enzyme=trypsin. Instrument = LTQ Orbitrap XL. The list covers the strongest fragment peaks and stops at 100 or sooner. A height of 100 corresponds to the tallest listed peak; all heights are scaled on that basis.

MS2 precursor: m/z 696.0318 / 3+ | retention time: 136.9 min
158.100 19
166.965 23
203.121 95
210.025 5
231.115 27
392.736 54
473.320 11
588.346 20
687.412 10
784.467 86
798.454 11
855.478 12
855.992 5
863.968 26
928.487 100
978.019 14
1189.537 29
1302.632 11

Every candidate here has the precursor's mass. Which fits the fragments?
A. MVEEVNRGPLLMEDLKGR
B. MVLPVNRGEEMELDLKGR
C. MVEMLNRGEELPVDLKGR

MVEMLNRGEELPVDLKGR, choice C.

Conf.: secure, 99%
Fragment matches: y16++ 928.49, a2 203.12, y7 784.47, y7++ 392.74, b10 1189.54, b2 231.12, y15++ 863.97, y5 588.35, y17++ 978.02, y14++ 798.45, y4 473.32, b11 1302.63, y6 687.41